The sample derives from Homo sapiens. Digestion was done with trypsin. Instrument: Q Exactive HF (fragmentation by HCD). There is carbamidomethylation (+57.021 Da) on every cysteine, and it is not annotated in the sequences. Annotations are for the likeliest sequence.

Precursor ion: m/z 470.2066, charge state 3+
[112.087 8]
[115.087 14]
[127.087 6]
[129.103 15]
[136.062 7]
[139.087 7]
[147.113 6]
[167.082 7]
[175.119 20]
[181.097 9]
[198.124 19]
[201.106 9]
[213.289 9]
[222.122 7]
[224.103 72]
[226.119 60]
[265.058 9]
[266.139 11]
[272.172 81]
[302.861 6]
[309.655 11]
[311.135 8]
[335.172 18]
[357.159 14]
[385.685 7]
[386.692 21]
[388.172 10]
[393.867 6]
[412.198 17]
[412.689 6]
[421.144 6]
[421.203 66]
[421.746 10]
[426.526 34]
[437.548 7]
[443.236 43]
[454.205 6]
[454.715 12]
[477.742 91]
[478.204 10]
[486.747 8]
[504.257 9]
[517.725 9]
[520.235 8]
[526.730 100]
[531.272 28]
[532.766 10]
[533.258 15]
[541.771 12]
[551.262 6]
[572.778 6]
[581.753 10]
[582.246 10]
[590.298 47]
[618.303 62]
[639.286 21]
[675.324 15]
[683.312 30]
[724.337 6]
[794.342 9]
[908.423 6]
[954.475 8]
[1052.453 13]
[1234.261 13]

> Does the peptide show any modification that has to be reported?
Yes. Mods: phosphorylation on S10.

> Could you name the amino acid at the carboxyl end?
R, arginine.

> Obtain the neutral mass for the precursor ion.
Taking the proton mass 1.00728 off the m/z and then multiplying by 3 gives 1407.598 Da.

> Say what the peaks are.
* 175.119 = y1
* 272.172 = y2
* 478.204 = y8^2
* 1052.453 = y9
* 526.730 = y9^2
* 639.286 = y11^2
* 426.526 = y11^3
* 357.159 = b3
* 421.203 = b8^2
* 954.475 = y9-H3PO4
* 477.742 = y9-H3PO4^2
* 517.725 = y9-H2O^2
* 541.771 = y10-H3PO4^2
* 581.753 = y10-H2O^2
* 582.246 = y10-NH3^2
* 590.298 = y11-H3PO4^2
* 412.198 = b8-H2O^2
* 412.689 = b8-NH3^2
* 520.235 = b10-H3PO4^2
* 201.106 = a2
* 437.548 = prec-H3PO4^3
* 198.124 = int PQ-CO
* 226.119 = int PQ
* 265.058 = int S[Phospho]P
* 112.087 = immonium R-NH3

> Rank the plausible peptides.
MPQPSSGRES[Phospho]PR [0.85] or MPQPS[Phospho]SGRESPR [0.10] or MPQPSS[Phospho]GRESPR [0.05]